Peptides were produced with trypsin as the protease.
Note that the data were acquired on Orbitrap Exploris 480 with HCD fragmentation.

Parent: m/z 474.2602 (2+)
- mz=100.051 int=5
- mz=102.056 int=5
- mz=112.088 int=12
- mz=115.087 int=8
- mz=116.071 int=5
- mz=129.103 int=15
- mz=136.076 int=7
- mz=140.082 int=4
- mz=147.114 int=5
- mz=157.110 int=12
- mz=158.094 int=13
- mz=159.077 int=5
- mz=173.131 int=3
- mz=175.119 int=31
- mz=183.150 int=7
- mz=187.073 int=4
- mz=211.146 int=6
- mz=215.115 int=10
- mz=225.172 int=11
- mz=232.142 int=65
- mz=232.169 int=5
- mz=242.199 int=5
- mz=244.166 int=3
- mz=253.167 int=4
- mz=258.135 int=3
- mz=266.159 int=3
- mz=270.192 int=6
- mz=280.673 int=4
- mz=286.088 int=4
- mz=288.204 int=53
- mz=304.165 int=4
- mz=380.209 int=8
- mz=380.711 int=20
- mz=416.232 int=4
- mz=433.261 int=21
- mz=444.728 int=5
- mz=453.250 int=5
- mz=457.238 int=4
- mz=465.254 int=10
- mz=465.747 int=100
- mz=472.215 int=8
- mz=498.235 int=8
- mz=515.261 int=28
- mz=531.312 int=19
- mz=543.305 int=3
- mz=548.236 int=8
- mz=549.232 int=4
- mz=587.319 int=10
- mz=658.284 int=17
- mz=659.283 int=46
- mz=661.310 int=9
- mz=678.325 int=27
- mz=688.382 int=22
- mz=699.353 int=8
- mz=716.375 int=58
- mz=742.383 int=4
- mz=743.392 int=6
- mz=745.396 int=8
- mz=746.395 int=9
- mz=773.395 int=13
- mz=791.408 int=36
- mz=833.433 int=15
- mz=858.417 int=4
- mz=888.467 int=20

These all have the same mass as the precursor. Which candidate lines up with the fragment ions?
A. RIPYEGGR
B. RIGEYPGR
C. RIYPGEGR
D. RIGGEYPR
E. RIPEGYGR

C
Looking at matched b and y ions, we get 7 for A, 7 for B, 10 for C, 5 for D and 7 for E.

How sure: 99%
Assigned peaks: 175.119 is y1 +R, 232.142 is y2 +G, 515.261 is y5 +PGE, 258.135 is y5++, 678.325 is y6 +Y, 791.408 is y7 +I, 270.192 is b2 +RI, 433.261 is b3 +Y, 716.375 is b6 +PGE, 773.395 is b7 +G, 157.110 is y1-H2O, 158.094 is y1-NH3, 215.115 is y2-NH3, 498.235 is y5-NH3, 253.167 is b2-NH3, 416.232 is b3-NH3, 699.353 is b6-NH3, 242.199 is a2, 688.382 is a6, 465.254 is prec-H2O++, 465.747 is prec-NH3++, 159.077 is internal GE-CO, 187.073 is internal GE, 102.056 is imm E, 112.088 is imm R-NH3, 136.076 is imm Y